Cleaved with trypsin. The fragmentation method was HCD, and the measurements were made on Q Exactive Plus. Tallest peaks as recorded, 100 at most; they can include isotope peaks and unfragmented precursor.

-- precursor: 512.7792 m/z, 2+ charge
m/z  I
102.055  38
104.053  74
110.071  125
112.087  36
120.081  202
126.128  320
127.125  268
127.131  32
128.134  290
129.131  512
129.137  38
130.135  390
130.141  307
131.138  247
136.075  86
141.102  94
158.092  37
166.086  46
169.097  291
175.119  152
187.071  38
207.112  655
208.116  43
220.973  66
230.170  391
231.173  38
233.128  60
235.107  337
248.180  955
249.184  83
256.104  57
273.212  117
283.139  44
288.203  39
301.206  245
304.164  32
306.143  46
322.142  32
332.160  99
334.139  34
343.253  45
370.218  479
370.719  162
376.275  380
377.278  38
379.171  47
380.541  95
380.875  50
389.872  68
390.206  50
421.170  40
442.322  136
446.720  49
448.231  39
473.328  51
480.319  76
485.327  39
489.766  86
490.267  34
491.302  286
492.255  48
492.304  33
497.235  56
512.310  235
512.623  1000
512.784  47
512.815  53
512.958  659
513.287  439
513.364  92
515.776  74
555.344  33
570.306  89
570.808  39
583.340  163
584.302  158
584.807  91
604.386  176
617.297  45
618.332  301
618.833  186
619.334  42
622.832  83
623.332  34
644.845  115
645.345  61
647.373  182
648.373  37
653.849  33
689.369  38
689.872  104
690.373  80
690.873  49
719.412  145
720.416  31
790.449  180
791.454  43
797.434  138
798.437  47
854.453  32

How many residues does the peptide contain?
Residue count: 7.

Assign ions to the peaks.
207.112: a2, 129.131: tag reporter, 230.170: tag ion, 130.135: tag reporter, 376.275: y1, 235.107: b2, 126.128: tag reporter, 130.141: tag reporter, 128.134: tag reporter, 491.302: y2, 127.125: tag reporter, 131.138: tag reporter, 120.081: immonium F, 790.449: y5, 604.386: y3, 719.412: y4, 306.143: b3, 791.454: y5 isotope, 208.116: a2 isotope, 421.170: b4, 231.173: tag ion isotope, 129.137: tag reporter, 377.278: y1 isotope, 334.139: int. FAD, 492.304: y2 isotope, 127.131: tag reporter, 720.416: y4 isotope

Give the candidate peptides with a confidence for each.
- SFADLDK(tmt) (98%)

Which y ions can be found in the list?
y1, y2, y3, y4 and y5.

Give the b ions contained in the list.
b2, b3 and b4.

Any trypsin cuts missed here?
Missed sites: 0.

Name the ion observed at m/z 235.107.
m/z 235.107 represents b2, namely the first 2 residues (SF), charge 1+.